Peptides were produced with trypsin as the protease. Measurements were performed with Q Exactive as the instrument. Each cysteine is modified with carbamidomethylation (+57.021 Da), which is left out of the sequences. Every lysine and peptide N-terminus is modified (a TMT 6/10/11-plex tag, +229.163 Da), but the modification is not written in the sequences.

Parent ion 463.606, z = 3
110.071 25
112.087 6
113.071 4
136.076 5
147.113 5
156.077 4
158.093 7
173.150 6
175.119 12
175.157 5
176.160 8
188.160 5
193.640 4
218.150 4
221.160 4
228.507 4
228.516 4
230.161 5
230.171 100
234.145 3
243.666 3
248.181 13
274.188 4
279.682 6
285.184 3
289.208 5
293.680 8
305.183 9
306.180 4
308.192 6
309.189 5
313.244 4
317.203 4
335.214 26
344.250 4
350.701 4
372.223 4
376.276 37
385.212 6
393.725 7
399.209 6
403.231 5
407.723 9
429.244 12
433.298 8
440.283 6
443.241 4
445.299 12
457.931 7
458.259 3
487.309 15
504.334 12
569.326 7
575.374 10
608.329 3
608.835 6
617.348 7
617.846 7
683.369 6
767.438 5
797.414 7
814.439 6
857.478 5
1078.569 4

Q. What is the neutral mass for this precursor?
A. 1387.796 Da, which is the difference m/z − 1.00728 multiplied by 3.

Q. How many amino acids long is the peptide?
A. The peptide is 8 residues long.

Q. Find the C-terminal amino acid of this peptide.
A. Lysine (K).

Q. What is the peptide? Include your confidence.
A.
#1 RAENNAQK - confident, 99%

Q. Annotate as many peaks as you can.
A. tag ion = 230.171, y1 = 376.276, y2-17 = 487.309, y2 = 504.334, y3 = 575.374, b5^2+ = 407.723, b3^2+ = 293.680, parent-17^3+ = 457.931, b5-17 = 797.414, b3-17 = 569.326, b4-17 = 683.369, b5 = 814.439, b5-17^2+ = 399.209, imm R-17 = 112.087, b2-17 = 440.283, b4^2+ = 350.701, b6^2+ = 443.241, b1^2+ = 193.640

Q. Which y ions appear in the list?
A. y1, y2 and y3.